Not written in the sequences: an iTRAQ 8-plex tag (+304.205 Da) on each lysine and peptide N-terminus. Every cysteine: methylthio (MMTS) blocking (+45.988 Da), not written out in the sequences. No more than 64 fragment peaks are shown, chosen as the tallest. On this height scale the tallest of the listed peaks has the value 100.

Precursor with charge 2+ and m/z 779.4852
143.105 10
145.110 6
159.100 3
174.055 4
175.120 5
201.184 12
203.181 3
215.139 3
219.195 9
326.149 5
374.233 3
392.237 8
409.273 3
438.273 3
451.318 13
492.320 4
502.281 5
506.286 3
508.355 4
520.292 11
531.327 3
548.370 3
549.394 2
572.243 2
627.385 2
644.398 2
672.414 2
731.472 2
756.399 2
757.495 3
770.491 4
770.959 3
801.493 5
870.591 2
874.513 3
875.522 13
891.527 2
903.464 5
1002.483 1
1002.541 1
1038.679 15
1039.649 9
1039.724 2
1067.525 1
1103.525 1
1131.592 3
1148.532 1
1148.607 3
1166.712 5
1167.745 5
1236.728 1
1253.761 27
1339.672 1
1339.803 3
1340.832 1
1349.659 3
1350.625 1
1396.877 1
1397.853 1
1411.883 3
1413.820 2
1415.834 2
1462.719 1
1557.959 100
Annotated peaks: y1+ +R at 175.120; y5+ at 531.327; y6+ +L at 644.398; y7+ +L at 757.495; y8+ +I at 870.591; y10+ +PA at 1038.679; y11+ +Q at 1166.712; b1+ +S at 392.237; b5+ at 801.493; y6-NH3+ at 627.385; precursor-H2O++ at 770.491; precursor-NH3++ at 770.959
Top candidate: SQPAILLLTAAR
Est. probability: 99%
Mods: only the fixed ones
Elemental formula: C63[13C]7H124N19[15N]O19
Error: +0.1 ppm
Share of listed intensity explained: 15%
Bonds covered: 7 of 11
Protein: Torsin-1A-interacting protein 1 (TOR1AIP1, Q5JTV8)
Position in protein: 405-416
Organism: Homo sapiens
Observed mass: 1556.956 Da

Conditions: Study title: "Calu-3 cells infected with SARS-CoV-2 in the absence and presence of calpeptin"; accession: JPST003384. Sampled organism(s): Homo sapiens. Conditions of this sample: strain: Calu-3; material: cells. Cleaved with trypsin. What were the spectra measured on? TripleTOF 5600.